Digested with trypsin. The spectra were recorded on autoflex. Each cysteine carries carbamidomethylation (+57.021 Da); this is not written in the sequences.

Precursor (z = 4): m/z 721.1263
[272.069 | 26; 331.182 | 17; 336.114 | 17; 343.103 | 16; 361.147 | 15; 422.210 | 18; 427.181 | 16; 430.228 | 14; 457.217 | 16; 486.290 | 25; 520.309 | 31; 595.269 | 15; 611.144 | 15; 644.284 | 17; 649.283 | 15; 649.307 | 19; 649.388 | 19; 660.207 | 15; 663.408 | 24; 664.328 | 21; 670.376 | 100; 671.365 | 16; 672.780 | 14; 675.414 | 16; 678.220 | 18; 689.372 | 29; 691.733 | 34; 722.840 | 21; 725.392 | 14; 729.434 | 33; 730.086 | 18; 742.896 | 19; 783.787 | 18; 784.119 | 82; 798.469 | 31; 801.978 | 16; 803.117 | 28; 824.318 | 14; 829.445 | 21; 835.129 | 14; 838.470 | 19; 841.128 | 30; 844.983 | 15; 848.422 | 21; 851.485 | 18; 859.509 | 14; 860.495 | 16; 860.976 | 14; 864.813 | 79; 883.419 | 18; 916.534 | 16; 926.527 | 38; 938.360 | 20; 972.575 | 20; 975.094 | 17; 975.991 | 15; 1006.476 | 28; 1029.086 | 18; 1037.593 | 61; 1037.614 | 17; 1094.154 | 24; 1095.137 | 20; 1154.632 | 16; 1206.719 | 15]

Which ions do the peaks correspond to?
670.376 is y6, 864.813 is y23^3, 926.527 is y8, 691.733 is y18^3, 729.434 is y19^3, 520.309 is y9^2, 798.469 is y7, 841.128 is y22^3, 272.069 is b2-H2O, 486.290 is y4, 972.575 is y17^2, 938.360 is b8, 783.787 is y20^3, 678.220 is b6-H2O, 801.978 is y14^2, 343.103 is b3-H2O

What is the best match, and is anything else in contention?
1. ECAN[Deamidated]GYLELLDHVLLTLQKPSPELK, 90%